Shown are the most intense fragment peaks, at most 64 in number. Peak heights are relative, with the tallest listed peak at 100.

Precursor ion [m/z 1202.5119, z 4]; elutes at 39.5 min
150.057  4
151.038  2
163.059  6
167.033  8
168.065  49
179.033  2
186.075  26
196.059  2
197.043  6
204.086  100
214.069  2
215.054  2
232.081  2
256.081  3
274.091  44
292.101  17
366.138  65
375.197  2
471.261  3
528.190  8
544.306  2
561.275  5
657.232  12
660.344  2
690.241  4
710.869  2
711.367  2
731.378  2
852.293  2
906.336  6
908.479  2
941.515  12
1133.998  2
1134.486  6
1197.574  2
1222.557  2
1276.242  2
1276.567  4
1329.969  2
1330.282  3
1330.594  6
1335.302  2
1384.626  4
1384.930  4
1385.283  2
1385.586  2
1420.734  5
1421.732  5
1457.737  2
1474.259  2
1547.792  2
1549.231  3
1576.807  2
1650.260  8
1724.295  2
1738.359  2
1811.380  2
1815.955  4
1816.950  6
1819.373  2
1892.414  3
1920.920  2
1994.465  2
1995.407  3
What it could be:
1. M[+15.9949]HYDQSQPPYYN[+1710.5977]VTAMNVPIAVWNGGK (0.90)
Modifications: oxidation on M1 and an N-glycan of composition HexNAc3Hex5NeuAc1 on N12
Elemental formula: C204H308N40O89S2
Calculated mass: 4806.0246 Da
Matched intensity: 72%
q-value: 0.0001
Neutral mass: 4806.018 Da
Residues the ladder does not order: M1-Q7, P8-V13, T14-V18, P19-I20, N24-K27
Matched peaks: [(204.086, "ox HexNAc"), (366.138, "ox HexHexNAc"), (168.065, "ox HexNAc-2H2O"), (274.091, "ox NeuAc-H2O"), (186.075, "ox HexNAc-H2O"), (292.101, "ox NeuAc"), (941.515, "y9"), (657.232, "ox HexHexNAcNeuAc"), (1650.260, "Y1 2+"), (528.190, "ox Hex2HexNAc"), (906.336, "b7"), (561.275, "y5"), (1276.567, "Y4 3+ 13C"), (471.261, "y9 2+"), (731.378, "y7"), (1457.737, "y14"), (660.344, "y6"), (375.197, "y4"), (1276.242, "Y4 3+")]

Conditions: Proteins were digested with trypsin. Acquired with HCD fragmentation.